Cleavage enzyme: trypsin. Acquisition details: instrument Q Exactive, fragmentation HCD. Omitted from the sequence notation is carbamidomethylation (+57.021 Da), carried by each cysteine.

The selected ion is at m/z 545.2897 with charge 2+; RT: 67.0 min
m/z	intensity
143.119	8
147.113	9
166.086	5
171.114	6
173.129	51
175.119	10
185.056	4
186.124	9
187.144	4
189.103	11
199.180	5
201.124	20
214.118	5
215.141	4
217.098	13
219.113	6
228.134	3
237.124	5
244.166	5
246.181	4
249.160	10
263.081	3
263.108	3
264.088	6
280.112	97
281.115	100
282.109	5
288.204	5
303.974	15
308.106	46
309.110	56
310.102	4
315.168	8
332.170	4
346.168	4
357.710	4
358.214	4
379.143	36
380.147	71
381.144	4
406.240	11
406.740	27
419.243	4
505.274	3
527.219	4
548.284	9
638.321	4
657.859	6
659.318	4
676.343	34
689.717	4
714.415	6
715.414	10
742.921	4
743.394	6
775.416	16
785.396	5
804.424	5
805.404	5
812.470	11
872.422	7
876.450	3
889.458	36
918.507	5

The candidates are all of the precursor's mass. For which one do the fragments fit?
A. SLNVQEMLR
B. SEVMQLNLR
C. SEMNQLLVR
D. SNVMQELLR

The answer is SLNVQEMLR, option A. How many b and y ions does each candidate match? 9 for A, 2 for B, 1 for C and 2 for D.

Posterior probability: 99%
Peak assignments:
y1 +R	175.119
y2 +L	288.204
y3 +M	419.243
y4 +E	548.284
y5 +Q	676.343
y6 +V	775.416
y7 +N	889.458
b2 +SL	201.124
b3 +N	315.168
y5-NH3	659.318
a2	173.129